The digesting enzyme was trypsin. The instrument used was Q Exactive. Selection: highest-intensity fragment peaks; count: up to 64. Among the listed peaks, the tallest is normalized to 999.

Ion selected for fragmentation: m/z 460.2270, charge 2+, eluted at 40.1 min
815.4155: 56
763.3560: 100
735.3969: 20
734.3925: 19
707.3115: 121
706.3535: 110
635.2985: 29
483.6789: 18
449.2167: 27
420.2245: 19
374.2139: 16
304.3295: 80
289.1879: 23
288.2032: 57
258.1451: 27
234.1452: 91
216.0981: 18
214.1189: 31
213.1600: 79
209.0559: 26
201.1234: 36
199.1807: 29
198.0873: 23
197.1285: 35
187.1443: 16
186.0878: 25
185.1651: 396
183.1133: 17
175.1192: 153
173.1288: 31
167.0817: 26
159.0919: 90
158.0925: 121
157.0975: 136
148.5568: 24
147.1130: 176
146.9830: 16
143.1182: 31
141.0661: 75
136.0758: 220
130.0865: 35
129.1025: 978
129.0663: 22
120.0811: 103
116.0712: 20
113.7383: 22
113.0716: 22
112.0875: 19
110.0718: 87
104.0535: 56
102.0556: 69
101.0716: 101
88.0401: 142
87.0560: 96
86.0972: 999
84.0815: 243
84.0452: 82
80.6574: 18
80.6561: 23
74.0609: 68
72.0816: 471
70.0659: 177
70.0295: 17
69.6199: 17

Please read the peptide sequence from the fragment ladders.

Precursor neutral mass is 918.439 Da (m/z 460.2270, charge state 2+).

y ladder, starting at 19.018 for water plus a proton, read from the C-terminus:
y1 147.1130: +128.0952 = K
y3 289.1879: +142.0749 = perhaps A + A
y4 449.2167: +160.0288 = C(+57.02)
y5 635.2985: +186.0818 = W
y(n) 763.3560: +128.0575 = possibly Q, or A + G (order not shown)
Last y ion to whole peptide (MH+): 156.09 = possibly R, or G + V (order not shown)

b ions read from the N-terminal end; the starting point is a proton (1.007):
b(n) 157.0975: +156.0902 = possibly R, or G + V (order not shown)
b(n) 214.1189: +57.0214 = G

From b 214.1189, y 635.2985 and the neutral mass: 71.04 = A

These singly charged ions give only part of the sequence: <156.0902>GAWC[Carbamidomethyl]<142.0749>K.

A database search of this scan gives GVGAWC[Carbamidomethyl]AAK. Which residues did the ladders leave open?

156.0902 Da is GV, whose residues add up to 156.090.
142.0749 Da is AA, whose residues add up to 142.074.
The peptide's calculated mass is 918.438 Da.

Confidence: near certain
Assignments: {"imm. V": 72.0816, "imm. K-NH3": 84.0815, "a2": 129.1025, "y1-NH3": 130.0865, "y1": 147.1130, "b2": 157.0975, "imm. W": 159.0919, "y2-NH3": 201.1234, "b3": 214.1189, "y3": 289.1879, "y4": 449.2167, "y5": 635.2985, "y7": 763.3560}